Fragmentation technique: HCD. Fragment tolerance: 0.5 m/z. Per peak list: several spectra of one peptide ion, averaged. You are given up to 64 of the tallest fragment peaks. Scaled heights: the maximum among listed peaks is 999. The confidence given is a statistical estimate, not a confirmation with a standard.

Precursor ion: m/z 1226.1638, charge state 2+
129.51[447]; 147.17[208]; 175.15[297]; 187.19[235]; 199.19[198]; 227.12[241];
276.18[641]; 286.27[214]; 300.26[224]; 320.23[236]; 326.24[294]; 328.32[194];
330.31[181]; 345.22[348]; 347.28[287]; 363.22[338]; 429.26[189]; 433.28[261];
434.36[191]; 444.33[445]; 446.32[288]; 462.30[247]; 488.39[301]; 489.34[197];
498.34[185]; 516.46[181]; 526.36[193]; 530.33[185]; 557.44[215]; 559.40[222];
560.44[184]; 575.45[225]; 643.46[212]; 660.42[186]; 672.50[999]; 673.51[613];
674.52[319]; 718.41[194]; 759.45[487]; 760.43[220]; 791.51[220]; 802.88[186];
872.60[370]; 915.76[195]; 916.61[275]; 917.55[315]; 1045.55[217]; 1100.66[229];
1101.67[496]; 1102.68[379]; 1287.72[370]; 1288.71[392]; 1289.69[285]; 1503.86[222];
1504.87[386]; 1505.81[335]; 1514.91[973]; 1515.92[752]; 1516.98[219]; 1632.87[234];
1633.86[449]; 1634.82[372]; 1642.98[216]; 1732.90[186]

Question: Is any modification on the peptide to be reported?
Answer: None to report.

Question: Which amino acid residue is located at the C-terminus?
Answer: Lysine (K)

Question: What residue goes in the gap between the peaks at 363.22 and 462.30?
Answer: The residue mass of valine (V) is 99.07, which matches the gap of 99.08.

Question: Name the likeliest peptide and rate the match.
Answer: FQSVISFKPTMVTILSPEVAEK
ID confidence: 0.99

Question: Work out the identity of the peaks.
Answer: 672.50 is y6 | 1514.91 is y14 | 1515.92 is y14 M+1 | 276.18 is y2 or b2 | 759.45 is y7 | 444.33 is b4-H2O | 872.60 is y8 | 345.22 is b3-H2O | 363.22 is b3 | 446.32 is y4 | 347.28 is y3 | 462.30 is b4 | 575.45 is y5 or b5 | 760.43 is y7 M+1 | 791.51 is b7-H2O | 1642.98 is y15 | 557.44 is b5-H2O or y5-H2O | 147.17 is y1 | 429.26 is y4-NH3 | 330.31 is y3-NH3

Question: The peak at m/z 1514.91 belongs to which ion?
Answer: Ion: y14. m/z: 1514.91. Corresponds to the last 14 residues (PTMVTILSPEVAEK), charge 1+.